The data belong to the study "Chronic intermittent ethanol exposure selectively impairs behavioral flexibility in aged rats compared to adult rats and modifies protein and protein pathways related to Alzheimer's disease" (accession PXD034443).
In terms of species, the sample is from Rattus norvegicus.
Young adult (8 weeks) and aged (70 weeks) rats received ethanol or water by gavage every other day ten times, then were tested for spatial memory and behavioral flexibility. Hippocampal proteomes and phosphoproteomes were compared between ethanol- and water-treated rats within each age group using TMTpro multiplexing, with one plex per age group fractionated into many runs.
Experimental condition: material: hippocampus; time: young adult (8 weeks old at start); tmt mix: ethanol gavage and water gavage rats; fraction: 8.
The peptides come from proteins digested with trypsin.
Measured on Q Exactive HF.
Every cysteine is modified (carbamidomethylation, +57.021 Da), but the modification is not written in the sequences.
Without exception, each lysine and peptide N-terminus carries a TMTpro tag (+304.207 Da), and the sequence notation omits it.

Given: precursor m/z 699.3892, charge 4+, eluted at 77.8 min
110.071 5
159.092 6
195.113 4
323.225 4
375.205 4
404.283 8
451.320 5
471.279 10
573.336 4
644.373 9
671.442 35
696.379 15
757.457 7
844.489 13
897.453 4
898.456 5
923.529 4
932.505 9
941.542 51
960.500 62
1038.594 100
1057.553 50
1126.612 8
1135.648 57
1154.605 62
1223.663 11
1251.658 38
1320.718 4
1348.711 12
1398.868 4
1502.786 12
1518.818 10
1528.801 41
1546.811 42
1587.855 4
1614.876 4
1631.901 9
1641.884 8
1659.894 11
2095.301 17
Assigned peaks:
y5: 573.34
y6: 644.37
y7: 757.46
y8: 844.49
y9: 941.54
y9++: 471.28
y10: 1038.59
y11: 1135.65
b5: 960.50
b6: 1057.55
b7: 1154.61
b8: 1251.66
b9: 1348.71
b11: 1546.81
b12: 1659.89
y9-H2O: 923.53
b11-H2O: 1528.80
b12-H2O: 1641.88
a5: 932.51
a7: 1126.61
a8: 1223.66
a9: 1320.72
a11: 1518.82
a12: 1631.90
internal PP: 195.11
Sequence: NRPCQPPPPPTLPPPSLATPLSR (99%)
PTMs: only the fixed ones
Explained intensity: 83%
Cleavages seen: 13 of 22
Protein match: F-box/LRR-repeat protein 16 (Fbxl16, Q5MJ12)
Location: 44-66